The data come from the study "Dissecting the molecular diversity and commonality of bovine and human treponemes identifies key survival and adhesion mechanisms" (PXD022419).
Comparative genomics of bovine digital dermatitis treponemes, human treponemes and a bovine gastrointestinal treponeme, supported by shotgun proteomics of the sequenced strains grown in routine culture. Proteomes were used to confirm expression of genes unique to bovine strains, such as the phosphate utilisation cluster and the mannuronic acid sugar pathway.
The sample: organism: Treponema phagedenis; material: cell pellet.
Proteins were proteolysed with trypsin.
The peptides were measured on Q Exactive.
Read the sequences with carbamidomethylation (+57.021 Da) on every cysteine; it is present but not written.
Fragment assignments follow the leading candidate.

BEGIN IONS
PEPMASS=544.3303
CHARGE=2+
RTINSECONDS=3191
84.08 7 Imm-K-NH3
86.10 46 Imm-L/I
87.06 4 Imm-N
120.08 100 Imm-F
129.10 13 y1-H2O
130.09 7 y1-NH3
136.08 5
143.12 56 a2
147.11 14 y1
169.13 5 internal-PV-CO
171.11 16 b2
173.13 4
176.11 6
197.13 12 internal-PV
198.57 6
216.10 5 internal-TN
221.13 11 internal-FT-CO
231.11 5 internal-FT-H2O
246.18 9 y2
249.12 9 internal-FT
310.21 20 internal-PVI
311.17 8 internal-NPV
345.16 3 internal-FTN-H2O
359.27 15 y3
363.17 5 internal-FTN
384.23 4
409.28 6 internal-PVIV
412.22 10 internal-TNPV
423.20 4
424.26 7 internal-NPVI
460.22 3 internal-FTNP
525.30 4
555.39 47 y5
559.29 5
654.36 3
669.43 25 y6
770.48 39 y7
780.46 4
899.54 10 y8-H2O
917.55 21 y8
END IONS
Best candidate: GLFTNPVIVK (high, 99%)
Mass error: +2.1 ppm
Bond coverage: 7 of 9
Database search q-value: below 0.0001
Precursor neutral mass: 1086.646 Da
Order taken from the database: G1-L2, P6-V7